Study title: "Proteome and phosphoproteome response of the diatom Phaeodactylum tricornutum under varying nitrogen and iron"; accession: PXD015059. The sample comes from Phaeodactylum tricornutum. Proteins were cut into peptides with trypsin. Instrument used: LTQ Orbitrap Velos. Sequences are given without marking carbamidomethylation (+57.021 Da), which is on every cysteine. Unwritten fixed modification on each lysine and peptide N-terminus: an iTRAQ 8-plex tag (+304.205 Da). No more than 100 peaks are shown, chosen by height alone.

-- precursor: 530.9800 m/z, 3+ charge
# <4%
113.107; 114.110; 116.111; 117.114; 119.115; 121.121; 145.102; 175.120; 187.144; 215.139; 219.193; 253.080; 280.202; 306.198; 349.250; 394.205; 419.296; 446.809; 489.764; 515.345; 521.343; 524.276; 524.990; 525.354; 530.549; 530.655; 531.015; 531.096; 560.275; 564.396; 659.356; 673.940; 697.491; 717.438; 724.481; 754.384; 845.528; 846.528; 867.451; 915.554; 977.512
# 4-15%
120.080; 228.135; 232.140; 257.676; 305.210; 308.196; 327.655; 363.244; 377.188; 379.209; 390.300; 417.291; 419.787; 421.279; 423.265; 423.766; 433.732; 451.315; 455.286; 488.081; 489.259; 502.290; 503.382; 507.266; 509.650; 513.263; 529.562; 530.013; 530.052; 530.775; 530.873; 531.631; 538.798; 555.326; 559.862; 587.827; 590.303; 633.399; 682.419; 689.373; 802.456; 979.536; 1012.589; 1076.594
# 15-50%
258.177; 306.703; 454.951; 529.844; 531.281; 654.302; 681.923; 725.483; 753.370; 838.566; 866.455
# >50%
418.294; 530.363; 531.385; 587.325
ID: LPPILVM[Oxidation]QFGR
Confidence: 99%
Other contenders: none close
Chemical formula: C67[13C]7H123N18[15N]O17S; Mass error: -5.6 ppm; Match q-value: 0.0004; Protein: Ubiquitin carboxyl-terminal hydrolase (PHATRDRAFT_29340, B7G630); Location: 319-329; Measured neutral mass: 1589.918 Da; Order not fixed by the main ion series: none
Assignments:
- 418.29: b1
- 587.33: y10++
- 753.37: y6
- 725.48: b4
- 654.30: y5
- 866.46: y7
- 838.57: b5
- 689.37: y6-CH4SO
- 1076.59: y9
- 507.27: y4
- 802.46: y7-CH4SO
- 377.19: y6++
- 433.73: y7++
- 979.54: y8
- 509.65: parent-CH4SO+++
- 305.21: tag ion
- 587.83: y10++ iso1
- 555.33: y10-CH4SO++
- 590.30: y5-CH4SO
- 379.21: y3
- 327.66: y5++
- 308.20: internal PPI
- 489.26: y4-H2O
- 421.28: internal PPIL
- 1012.59: y9-CH4SO
- 390.30: a1
- 232.14: y2
- 538.80: y9++
- 515.35: b2
- 117.11: reporter ion
- 419.30: b1 iso1
- 867.45: y7 iso1
- 121.12: reporter ion
- 116.11: reporter ion
- 175.12: y1
- 114.11: reporter ion
- 113.11: reporter ion
- 697.49: a4
- 119.12: reporter ion